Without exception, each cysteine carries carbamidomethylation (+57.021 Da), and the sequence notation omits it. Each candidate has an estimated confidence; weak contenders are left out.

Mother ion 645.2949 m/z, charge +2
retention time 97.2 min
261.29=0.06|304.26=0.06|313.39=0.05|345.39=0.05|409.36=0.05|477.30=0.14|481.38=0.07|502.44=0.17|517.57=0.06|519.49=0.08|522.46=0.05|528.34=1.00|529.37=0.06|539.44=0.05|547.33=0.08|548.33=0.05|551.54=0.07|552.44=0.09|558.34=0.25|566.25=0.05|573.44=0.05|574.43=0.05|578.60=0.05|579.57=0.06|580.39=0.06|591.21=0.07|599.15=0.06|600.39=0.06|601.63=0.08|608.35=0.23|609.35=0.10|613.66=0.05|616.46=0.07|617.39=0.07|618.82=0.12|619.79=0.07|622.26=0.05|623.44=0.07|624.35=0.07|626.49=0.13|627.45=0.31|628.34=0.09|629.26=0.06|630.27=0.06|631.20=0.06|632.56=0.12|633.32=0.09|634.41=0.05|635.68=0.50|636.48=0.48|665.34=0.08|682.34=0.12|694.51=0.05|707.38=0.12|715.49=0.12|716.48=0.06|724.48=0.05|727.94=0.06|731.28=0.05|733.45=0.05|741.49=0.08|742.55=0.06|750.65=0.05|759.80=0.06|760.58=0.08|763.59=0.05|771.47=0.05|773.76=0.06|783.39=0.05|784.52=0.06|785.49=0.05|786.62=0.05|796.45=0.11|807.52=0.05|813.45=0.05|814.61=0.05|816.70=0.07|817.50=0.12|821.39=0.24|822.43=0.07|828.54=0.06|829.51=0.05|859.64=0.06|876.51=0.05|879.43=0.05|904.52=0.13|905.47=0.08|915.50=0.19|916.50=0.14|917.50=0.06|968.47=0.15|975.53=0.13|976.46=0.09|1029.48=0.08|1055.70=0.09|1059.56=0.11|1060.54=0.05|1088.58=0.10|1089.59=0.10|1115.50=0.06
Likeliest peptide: SSFFNVMTDNK (99%)
Modifications: none
Elemental formula: C56H84N14O19S
Theoretical neutral mass: 1288.5758 Da
Precursor mass error: -0.4 ppm
Share of listed intensity explained: 19%
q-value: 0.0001
Fragment assignments:
* 261.29 = y2
* 477.30 = y4
* 558.34 = y9++
* 566.25 = b5-NH3
* 608.35 = y5
* 609.35 = y5 M+1
* 665.34 = b6-NH3
* 682.34 = b6
* 707.38 = y6
* 796.45 = b7-NH3
* 813.45 = b7
* 821.39 = y7
* 822.43 = y7 M+1
* 968.47 = y8
* 1029.48 = b9

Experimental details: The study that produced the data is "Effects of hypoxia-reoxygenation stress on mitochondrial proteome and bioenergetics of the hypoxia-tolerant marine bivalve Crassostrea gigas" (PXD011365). Organism of origin: Magallana gigas. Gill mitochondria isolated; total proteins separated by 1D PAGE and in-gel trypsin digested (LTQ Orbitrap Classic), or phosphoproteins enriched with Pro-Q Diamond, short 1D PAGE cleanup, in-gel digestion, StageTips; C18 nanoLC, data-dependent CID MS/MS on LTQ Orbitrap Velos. Conditions of this sample: material: gill mitochondria; extract: phosphoprotein-enriched mitochondrial proteins. Digestion was done with trypsin. Acquired with CID fragmentation. MS2 resolution: low (0.5 m/z tolerance).